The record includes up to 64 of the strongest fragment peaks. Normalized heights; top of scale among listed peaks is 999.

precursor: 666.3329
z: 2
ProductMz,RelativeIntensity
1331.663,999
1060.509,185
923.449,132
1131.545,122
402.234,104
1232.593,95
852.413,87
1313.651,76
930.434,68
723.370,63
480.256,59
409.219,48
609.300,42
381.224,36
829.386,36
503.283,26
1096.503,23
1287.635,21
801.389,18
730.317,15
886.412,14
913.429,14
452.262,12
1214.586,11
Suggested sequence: VTAHAEGYTPSAK 99%
Modifications: none | Chemical formula: C58H90N16O20 | Precursor error: -0.4 ppm | Matched intensity: 94% | Cleavages seen: 8 of 12 | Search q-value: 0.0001 | From protein: Adipocyte enhancer-binding protein 1 (AEBP1, Q8IUX7) | Residues: 953-965 | Taxon: Homo sapiens | Observed mass: 1330.651 Da | Residues whose order the peaks leave open: G7-Y8, P10-K13
Annotated peaks: [(381.224, "a4"), (402.234, "y4"), (409.219, "b4"), (452.262, "a5"), (480.256, "b5"), (503.283, "y5"), (609.300, "b6"), (723.370, "y7"), (801.389, "a8"), (829.386, "b8"), (852.413, "y8"), (923.449, "y9"), (930.434, "b9"), (1060.509, "y10"), (1096.503, "b11-H2O"), (1131.545, "y11"), (1214.586, "y12-H2O"), (1232.593, "y12"), (1331.663, "precursor")]

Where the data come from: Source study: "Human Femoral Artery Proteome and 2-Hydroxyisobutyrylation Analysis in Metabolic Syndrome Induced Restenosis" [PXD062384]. Sampled organism(s): Homo sapiens. Proteins were cut into peptides with trypsin. Instrument: timsTOF Pro. Peaks come from MaxQuant's processed lists, in which most multiply charged fragments are given as 1+.